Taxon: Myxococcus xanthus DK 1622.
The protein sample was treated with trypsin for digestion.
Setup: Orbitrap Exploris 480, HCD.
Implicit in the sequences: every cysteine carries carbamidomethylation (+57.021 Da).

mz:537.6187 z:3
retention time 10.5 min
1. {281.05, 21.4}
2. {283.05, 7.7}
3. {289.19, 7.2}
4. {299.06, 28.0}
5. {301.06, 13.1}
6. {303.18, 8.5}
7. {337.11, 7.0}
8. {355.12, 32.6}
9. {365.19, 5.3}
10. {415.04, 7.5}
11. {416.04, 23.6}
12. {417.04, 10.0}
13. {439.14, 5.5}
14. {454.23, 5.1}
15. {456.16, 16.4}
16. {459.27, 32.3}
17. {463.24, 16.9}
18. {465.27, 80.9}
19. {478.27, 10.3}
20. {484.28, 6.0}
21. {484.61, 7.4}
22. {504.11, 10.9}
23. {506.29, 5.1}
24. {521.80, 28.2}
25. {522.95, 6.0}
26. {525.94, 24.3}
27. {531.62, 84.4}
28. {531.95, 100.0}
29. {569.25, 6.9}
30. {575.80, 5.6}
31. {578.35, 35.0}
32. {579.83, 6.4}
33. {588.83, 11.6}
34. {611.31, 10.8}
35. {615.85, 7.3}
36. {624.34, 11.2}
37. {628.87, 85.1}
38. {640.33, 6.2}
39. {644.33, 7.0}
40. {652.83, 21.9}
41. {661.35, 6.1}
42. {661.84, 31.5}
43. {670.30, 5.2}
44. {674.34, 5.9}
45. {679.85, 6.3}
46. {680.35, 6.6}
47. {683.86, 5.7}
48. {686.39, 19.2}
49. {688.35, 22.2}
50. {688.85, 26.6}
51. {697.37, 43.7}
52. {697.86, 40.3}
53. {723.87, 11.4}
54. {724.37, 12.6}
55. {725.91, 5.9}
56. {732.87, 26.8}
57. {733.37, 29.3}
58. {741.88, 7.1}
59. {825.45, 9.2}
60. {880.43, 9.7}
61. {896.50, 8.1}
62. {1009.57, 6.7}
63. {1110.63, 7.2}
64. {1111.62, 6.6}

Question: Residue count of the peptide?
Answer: Peptide length = 16 residues.

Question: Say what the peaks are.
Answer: precursor-NH3+++ 531.95, y13++ 628.87, precursor-H2O+++ 531.62, y14+++ 465.27, y12++ 578.35, b3 355.12, b13++ 661.84, b15++ isotope 733.37, y11++ 521.80, b15++ 732.87, b14-NH3++ 688.85, b14-H2O++ 688.35, b13-H2O++ 652.83, y8 686.39, b8++ 463.24, b4 456.16, b15-NH3++ 724.37, b15-H2O++ 723.87, b12++ 611.31, y9-NH3 825.45, y15+++ isotope 484.61, y3 289.19, b3-H2O 337.11, b5 569.25, y15+++ 484.28, y15++ 725.91, b11++ 575.80, b6 670.30, b8-H2O++ 454.23

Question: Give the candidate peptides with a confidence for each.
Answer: CGHTITVRPAGATAAK [very strong, 99%]